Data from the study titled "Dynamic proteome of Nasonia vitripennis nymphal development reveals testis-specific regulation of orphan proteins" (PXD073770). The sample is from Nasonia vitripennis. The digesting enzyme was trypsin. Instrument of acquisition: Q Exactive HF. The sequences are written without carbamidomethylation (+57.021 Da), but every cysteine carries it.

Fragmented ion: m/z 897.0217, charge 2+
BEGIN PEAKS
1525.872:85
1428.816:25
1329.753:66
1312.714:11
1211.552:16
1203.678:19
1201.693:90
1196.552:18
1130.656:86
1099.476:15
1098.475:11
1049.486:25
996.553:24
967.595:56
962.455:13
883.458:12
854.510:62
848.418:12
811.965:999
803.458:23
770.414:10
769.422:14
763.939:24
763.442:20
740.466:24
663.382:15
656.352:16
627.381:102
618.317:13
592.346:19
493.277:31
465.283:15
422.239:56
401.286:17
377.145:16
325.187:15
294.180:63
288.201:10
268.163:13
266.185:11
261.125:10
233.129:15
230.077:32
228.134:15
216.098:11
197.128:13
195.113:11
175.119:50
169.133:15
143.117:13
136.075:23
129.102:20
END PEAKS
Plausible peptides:
- GLPPVQAYLNIPEIIR, probability 0.99
Theoretical neutral mass: 1792.0247 Da
Error: +2.3 ppm
Cleavages seen: 13 of 15
Neutral mass: 1792.029 Da
Peak assignments: y14++ at 811.965 | y5+ at 627.381 | y10+ at 1201.693 | y9+ at 1130.656 | y13+ at 1525.872 | y11+ at 1329.753 | internal-PPV at 294.180 | y7+ at 854.510 | y8+ at 967.595 | internal-PPVQ at 422.239 | y1+ at 175.119 | internal-PPVQA at 493.277 | y12+ at 1428.816 | y13++ isotope at 763.939 | y6+ at 740.466 | Y immonium at 136.075 | y14-NH3++ at 803.458 | y13++ at 763.442 | b6+ at 592.346 | y3+ at 401.286 | internal-PV-CO at 169.133 | b7+ at 663.382 | internal-VQ at 228.134 | internal-PVQ at 325.187 | a2+ at 143.117 | internal-PV at 197.128 | b3+ at 268.163 | y11-NH3+ at 1312.714 | internal-PP at 195.113 | y2+ at 288.201